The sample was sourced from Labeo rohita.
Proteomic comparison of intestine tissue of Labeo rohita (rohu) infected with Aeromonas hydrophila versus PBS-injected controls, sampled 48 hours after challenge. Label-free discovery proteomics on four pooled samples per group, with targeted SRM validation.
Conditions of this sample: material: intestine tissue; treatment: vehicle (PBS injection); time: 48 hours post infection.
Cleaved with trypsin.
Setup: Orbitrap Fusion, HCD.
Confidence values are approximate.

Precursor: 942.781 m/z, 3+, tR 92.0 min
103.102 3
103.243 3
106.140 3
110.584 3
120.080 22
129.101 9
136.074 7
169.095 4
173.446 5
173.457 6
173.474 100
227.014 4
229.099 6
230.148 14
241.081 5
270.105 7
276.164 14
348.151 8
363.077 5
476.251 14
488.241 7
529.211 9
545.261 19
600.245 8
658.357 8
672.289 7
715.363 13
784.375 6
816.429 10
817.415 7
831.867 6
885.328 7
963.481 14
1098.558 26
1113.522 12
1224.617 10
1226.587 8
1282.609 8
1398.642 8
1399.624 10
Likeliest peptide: SITSLGH(cam)GTSDLGDFGGGFFTGLGPDTR - 20%; (cam)-SITSLGHGTSDLGDFGGGFFTGLGPDTR - 5%
Localization is not certain.
Measured neutral mass: 2825.321 Da
Matched peaks, assuming the first:
- 120.080: Imm-F
- 270.105: int. GPD
- 276.164: y2
- 488.241: y4
- 545.261: y5
- 658.357: y6
- 715.363: y7
- 816.429: y8
- 963.481: y9
- 1113.522: b11
- 1224.617: y12
- 1226.587: b12
- 1398.642: b14